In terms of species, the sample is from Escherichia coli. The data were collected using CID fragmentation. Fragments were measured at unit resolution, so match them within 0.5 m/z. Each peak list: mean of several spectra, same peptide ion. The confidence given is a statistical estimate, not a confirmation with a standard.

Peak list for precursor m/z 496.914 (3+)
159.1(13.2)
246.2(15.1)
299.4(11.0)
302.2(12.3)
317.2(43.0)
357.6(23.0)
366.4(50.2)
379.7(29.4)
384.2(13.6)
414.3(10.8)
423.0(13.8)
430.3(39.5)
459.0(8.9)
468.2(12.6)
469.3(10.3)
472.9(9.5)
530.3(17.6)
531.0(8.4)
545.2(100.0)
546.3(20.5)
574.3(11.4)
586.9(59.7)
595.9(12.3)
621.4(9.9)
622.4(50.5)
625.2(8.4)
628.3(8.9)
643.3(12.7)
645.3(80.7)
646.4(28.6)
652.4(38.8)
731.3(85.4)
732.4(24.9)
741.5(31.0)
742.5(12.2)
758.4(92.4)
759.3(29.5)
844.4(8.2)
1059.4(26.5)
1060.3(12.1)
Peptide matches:
* NALDC[Carbamidomethyl]ALWDLAAR (prob. 0.99)
Chemical formula: C64H101N19O20S | Bonds covered: 10 of 12 | Protein match: L-Ala-D/L-Glu epimerase (ycjG, P51981)
Identified fragments: 159.1: imm. W, 246.2: y2, 317.2: y3, 366.4: y6²⁺, 379.7: b7²⁺, 414.3: b4, 423.0: y7²⁺, 430.3: y4, 472.9: b8²⁺, 530.3: b9²⁺, 545.2: y5, 546.3: y5 M+1, 574.3: b5, 586.9: b10²⁺, 595.9: y10²⁺, 622.4: b11²⁺, 628.3: b6-NH3, 643.3: y11-H2O²⁺, 645.3: b6, 646.4: b6 M+1, 652.4: y11²⁺, 731.3: y6, 732.4: y6 M+1, 758.4: b7, 759.3: b7 M+1, 844.4: y7, 1059.4: b9, 1060.3: b9 M+1